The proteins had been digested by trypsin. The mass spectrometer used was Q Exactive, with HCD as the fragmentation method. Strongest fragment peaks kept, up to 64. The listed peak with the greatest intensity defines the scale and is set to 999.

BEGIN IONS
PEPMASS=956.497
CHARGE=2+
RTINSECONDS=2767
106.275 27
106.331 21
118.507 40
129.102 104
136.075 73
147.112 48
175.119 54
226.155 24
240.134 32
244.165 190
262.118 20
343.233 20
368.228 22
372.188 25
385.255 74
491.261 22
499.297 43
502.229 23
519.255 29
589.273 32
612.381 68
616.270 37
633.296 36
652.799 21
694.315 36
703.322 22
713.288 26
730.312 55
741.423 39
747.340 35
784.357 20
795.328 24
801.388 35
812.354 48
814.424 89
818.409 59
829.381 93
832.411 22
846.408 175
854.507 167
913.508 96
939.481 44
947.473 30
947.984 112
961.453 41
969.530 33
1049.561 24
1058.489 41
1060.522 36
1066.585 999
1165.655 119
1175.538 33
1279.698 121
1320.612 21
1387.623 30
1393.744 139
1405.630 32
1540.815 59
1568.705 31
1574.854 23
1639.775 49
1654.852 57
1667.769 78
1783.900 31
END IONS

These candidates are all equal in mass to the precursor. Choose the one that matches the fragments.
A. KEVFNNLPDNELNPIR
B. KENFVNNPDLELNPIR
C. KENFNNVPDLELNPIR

The peptide is KENFNNVPDLELNPIR (C).

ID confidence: high
Fragment ions:
| m/z | ion |
|---|---|
| 175.119 | y1 |
| 240.134 | b2-H2O |
| 262.118 | internal NF |
| 368.228 | y3-NH3 |
| 372.188 | b3 |
| 385.255 | y3 |
| 491.261 | a4 |
| 499.297 | y4 |
| 502.229 | b4-NH3 |
| 519.255 | b4 |
| 612.381 | y5 |
| 616.270 | b5-NH3 |
| 633.296 | b5 |
| 730.312 | b6-NH3 |
| 741.423 | y6 |
| 747.340 | b6 |
| 818.409 | a7 |
| 829.381 | b7-NH3 |
| 846.408 | b7 |
| 854.507 | y7 |
| 947.984 | parent-NH3^2+ |
| 969.530 | y8 |
| 1049.561 | y9-NH3 |
| 1058.489 | b9 |
| 1066.585 | y9 |
| 1165.655 | y10 |
| 1279.698 | y11 |
| 1393.744 | y12 |
| 1540.815 | y13 |
| 1654.852 | y14 |
| 1783.900 | y15 |